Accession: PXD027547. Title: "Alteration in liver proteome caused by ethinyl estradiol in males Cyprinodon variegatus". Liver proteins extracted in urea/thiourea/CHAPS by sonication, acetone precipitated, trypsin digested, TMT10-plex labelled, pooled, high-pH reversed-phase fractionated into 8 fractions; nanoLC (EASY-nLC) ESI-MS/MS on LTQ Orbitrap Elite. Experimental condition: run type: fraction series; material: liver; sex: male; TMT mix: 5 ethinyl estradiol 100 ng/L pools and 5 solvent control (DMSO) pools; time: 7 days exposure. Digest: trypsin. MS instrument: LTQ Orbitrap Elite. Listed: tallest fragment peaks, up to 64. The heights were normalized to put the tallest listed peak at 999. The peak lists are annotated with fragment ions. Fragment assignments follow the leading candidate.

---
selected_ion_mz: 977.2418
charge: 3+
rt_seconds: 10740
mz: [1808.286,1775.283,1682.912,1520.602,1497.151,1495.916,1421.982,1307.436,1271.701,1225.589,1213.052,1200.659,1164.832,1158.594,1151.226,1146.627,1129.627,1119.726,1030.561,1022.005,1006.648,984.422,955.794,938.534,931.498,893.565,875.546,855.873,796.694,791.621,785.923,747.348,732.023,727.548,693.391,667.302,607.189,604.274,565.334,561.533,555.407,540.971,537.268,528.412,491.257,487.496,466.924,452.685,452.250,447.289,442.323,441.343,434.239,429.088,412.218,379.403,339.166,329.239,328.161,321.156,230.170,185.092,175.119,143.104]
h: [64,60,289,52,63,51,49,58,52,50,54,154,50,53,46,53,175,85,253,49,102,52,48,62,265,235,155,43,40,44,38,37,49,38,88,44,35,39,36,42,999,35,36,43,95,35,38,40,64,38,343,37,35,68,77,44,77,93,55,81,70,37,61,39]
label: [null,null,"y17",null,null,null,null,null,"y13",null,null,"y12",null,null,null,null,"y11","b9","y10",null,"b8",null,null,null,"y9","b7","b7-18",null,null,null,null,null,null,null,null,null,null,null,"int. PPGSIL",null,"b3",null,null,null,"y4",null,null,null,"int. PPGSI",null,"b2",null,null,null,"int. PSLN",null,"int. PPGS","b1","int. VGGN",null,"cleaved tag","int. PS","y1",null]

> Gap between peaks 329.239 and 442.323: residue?
The step is 113.084; leucine or isoleucine (L/I) has residue mass 113.084 and matches it.

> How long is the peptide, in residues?
It has 27 residues.

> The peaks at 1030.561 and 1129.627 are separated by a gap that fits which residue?
Spacing 99.066 -> valine (V), residue mass 99.068.

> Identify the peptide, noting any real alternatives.
(tmt)-VIIPPGSILQPSLNAAVVGGNVLTSQR, 0.99